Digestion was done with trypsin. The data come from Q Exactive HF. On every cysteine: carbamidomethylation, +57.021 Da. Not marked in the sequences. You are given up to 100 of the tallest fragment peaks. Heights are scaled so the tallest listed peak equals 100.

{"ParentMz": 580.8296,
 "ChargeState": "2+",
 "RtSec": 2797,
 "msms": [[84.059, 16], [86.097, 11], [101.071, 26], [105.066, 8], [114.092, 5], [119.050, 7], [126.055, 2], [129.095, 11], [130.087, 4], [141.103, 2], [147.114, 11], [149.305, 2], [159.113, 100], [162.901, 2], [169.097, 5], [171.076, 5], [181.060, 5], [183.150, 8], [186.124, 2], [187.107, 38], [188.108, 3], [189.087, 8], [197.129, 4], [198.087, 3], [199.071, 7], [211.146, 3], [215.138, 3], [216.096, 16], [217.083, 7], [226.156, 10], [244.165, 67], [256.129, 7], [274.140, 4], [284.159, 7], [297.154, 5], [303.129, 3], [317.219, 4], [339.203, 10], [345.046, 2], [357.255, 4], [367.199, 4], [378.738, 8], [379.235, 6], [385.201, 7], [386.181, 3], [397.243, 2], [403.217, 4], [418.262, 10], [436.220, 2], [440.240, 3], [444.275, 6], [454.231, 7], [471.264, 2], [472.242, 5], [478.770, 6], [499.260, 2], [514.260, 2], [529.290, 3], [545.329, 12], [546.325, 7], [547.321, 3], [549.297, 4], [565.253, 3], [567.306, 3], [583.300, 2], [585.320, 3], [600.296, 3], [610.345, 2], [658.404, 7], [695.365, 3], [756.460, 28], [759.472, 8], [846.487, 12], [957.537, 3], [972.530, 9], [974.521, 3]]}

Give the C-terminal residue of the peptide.
Lysine, written K.

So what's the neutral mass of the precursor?
The value is 1159.645 Da, the product of (m/z − 1.00728) and 2.

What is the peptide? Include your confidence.
* VSQSTLTSIPK [99%]

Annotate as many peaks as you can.
- 147.11: y1
- 244.17: y2
- 357.26: y3
- 444.28: y4
- 545.33: y5
- 658.40: y6
- 759.47: y7
- 846.49: y8
- 187.11: b2
- 130.09: y1-NH3
- 226.16: y2-H2O
- 957.54: y9-NH3
- 478.77: y9-H2O^2+
- 169.10: b2-H2O
- 297.15: b3-H2O
- 159.11: a2
- 171.08: internal ST-H2O
- 183.15: internal IP-CO
- 189.09: internal ST
- 197.13: internal TL-H2O
- 198.09: internal SQ-H2O
- 211.15: internal IP
- 215.14: internal TL
- 216.10: internal SQ
- 303.13: internal SQS
- 403.22: internal STLT
- 86.10: immonium L/I
- 101.07: immonium Q
Further peaks fit a co-eluting peptide: SVSEPLQTGLK, 2+, precursor 579.82. Ions: b3 274.14, y3 317.22, y5 546.33, y7 756.46, y9 972.53